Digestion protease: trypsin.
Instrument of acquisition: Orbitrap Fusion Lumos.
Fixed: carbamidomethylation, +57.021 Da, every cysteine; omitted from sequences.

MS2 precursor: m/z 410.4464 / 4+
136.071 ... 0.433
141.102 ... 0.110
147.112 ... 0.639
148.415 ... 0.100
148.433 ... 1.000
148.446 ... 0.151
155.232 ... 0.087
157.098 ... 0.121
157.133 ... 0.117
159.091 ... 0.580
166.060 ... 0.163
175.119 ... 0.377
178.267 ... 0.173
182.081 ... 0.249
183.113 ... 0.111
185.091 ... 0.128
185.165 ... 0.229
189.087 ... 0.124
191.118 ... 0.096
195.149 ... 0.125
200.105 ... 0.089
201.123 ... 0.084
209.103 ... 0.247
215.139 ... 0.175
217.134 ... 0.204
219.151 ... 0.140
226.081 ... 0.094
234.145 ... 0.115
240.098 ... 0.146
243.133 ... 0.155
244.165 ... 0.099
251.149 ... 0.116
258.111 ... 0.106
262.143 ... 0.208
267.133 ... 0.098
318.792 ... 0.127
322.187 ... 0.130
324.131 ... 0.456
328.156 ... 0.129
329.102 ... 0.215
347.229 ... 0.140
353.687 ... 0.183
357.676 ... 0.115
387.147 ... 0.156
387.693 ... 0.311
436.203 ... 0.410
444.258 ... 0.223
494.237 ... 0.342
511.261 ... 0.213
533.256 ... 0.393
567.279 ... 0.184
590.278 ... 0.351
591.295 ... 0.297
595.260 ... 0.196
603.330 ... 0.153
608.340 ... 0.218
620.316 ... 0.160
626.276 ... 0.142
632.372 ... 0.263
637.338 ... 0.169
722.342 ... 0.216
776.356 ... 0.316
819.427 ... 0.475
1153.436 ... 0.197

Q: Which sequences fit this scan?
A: LEQFHAHWGPSSDK (near certain)

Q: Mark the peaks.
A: 147.112 -> y1, 159.091 -> immonium W, 215.139 -> a2, 243.133 -> b2, 262.143 -> y2, 267.133 -> y5^2, 436.203 -> y4, 533.256 -> y5, 590.278 -> y6, 626.276 -> y11-NH3^2, 776.356 -> y7

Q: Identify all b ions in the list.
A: b2.